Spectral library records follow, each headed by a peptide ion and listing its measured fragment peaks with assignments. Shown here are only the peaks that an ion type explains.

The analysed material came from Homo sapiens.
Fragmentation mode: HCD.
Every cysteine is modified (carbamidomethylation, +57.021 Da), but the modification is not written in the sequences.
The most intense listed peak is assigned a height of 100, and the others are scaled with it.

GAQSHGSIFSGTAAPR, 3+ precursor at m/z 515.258
110.072 (6) (imm(H))
120.081 (100) (imm(F))
129.066 (4) (b2)
145.060 (2) (GS internal)
158.092 (2) (y1-NH3)
175.119 (16) (y1)
207.112 (8) (FS-CO internal)
225.098 (4) (SH internal)
235.107 (9) (FS internal)
249.145 (7) (y5-H2O++)
255.145 (27) (y2-NH3)
258.149 (4) (y5++)
272.171 (21) (y2)
277.656 (22) (y6-H2O++)
282.119 (2) (SHG internal)
321.171 (10) (y7-H2O++)
326.180 (2) (y3-NH3)
343.208 (35) (y3)
414.245 (53) (y4)
453.223 (2) (a5)
463.206 (2) (b5-H2O)
481.217 (2) (b5)
538.236 (3) (b6)
554.305 (28) (y6-H2O)
572.313 (42) (y6)
607.259 (11) (b7-H2O)
625.262 (15) (b7)
641.336 (58) (y7-H2O)
659.346 (44) (y7)
710.358 (7) (a8)
720.344 (28) (b8-H2O)
738.356 (23) (b8)
788.410 (11) (y8-H2O)
806.412 (4) (y8)
885.417 (9) (b9)
Estimated probability: 0.99

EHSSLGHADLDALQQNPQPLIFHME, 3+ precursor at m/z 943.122
201.123 (16) (SL internal)
226.118 (32) (PQ internal)
242.149 (16) (LQ internal)
249.098 (17) (b2-H2O)
267.108 (23) (b2)
285.134 (19) (FH internal)
416.164 (24) (y3)
556.282 (14) (y9++)
556.787 (14) (y9++ isotope)
563.226 (35) (y4)
572.753 (29) (b11-H2O++)
581.761 (22) (b11++)
608.273 (26) (b12-H2O++)
617.279 (46) (b12++)
673.821 (20) (b13++)
676.314 (12) (y5)
737.856 (23) (b14++)
789.394 (12) (y6)
801.883 (16) (b15++)
802.390 (18) (b15++ isotope)
819.368 (14) (b8)
849.887 (12) (b16-H2O++)
850.394 (21) (b16-NH3++)
858.895 (16) (b16++)
886.447 (100) (y7)
1111.559 (89) (y9)
1162.512 (13) (b11)
1208.570 (14) (y10-NH3)
1225.607 (30) (y10)
1233.554 (28) (b12)
1336.650 (16) (y11-NH3)
1337.652 (20) (y11-NH3 isotope)
1346.637 (31) (b13)
1464.702 (16) (y12-NH3)
1474.700 (18) (b14)
1475.699 (20) (b14 isotope)
Estimated probability: 0.99

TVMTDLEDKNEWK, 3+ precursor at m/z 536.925
129.102 (9) (y1-H2O)
130.086 (4) (y1-NH3)
147.113 (8) (y1)
159.092 (8) (imm(W))
173.129 (100) (a2)
201.123 (24) (b2)
205.101 (8) (MT-CO internal)
215.085 (2) (MT-H2O internal)
217.082 (4) (TD internal)
229.119 (2) (DL internal)
233.095 (6) (MT internal)
316.166 (2) (y2-NH3)
330.112 (5) (MTD-H2O internal)
330.165 (2) (TDL internal)
333.192 (14) (y2)
348.122 (12) (MTD internal)
358.162 (2) (DLE internal)
433.213 (3) (b4)
444.223 (2) (y3-H2O)
461.205 (2) (MTDL internal)
531.268 (8) (y8++)
576.280 (5) (y4)
588.780 (8) (y9++)
630.295 (2) (y10-H2O++)
639.304 (19) (y10++)
695.820 (5) (y11-H2O++)
696.316 (5) (y11-NH3++)
704.371 (6) (y5)
704.824 (34) (y11++)
754.358 (3) (y12++)
819.399 (12) (y6)
930.425 (3) (y7-H2O)
931.415 (2) (y7-NH3)
948.442 (15) (y7)
1061.529 (8) (y8)
1176.551 (11) (y9)
1277.601 (6) (y10)
Estimated probability: 0.99

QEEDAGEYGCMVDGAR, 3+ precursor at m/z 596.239
133.043 (15) (imm(C(cam)))
136.076 (100) (imm(Y))
175.119 (24) (y1)
187.071 (11) (DA internal)
218.060 (7) (GC internal)
241.082 (9) (b2-NH3)
258.108 (7) (b2)
303.178 (60) (y3)
381.124 (4) (YGC internal)
401.179 (4) (y4-NH3)
404.675 (10) (y7++)
418.205 (41) (y4)
484.168 (10) (b4-H2O)
485.154 (15) (b4-NH3)
502.182 (4) (b4)
517.274 (63) (y5)
555.204 (3) (b5-H2O)
556.192 (7) (b5-NH3)
573.216 (3) (b5)
612.228 (4) (b6-H2O)
613.214 (8) (b6-NH3)
630.237 (9) (b6)
648.314 (62) (y6)
741.266 (14) (b7-H2O)
742.258 (12) (b7-NH3)
759.277 (35) (b7)
808.346 (29) (y7)
865.367 (40) (y8)
1028.430 (14) (y9)
Estimated probability: 0.99

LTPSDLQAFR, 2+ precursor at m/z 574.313
120.081 (4) (imm(F))
157.098 (7) (PS-CO internal)
175.120 (5) (y1)
185.093 (7) (PS internal)
187.145 (29) (a2)
197.130 (6) (b2-H2O)
215.140 (21) (b2)
282.110 (3) (PSD-H2O internal)
300.120 (11) (PSD internal)
305.162 (1) (y2-NH3)
322.189 (3) (y2)
393.227 (9) (y3)
413.205 (3) (PSDL internal)
467.246 (100) (y8++)
517.770 (4) (y9++)
521.287 (16) (y4)
541.264 (2) (PSDLQ internal)
565.307 (1) (parent-H2O++)
612.305 (1) (PSDLQA internal)
634.371 (20) (y5)
749.397 (25) (y6)
836.430 (53) (y7)
916.455 (1) (y8-NH3)
933.484 (74) (y8)
Estimated probability: 0.99

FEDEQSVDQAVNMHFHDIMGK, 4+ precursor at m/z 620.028
186.124 (21) (y2-H2O)
187.108 (9) (y2-NH3)
204.134 (50) (y2)
217.082 (9) (ED-CO internal)
227.066 (16) (ED-H2O internal)
244.093 (60) (DQ internal)
245.076 (38) (ED internal)
249.123 (47) (a2)
277.118 (41) (b2)
315.129 (30) (DQA internal)
335.174 (44) (y3)
355.125 (14) (DEQ-H2O internal)
373.135 (23) (DEQ internal)
392.144 (40) (b3)
448.261 (28) (y4)
521.189 (25) (b4)
563.284 (18) (y5)
615.281 (48) (y10++)
649.249 (19) (b5)
664.815 (30) (y11++)
665.318 (42) (y11++ isotope)
700.338 (100) (y6)
718.268 (44) (b6-H2O)
736.273 (30) (b6)
755.357 (9) (y13-H2O++)
755.852 (45) (y13-NH3++)
764.365 (18) (y13++)
813.366 (14) (y14-NH3++)
821.876 (68) (y14++)
847.416 (32) (y7)
984.469 (23) (y8)
1229.550 (17) (y10)
Estimated probability: 0.99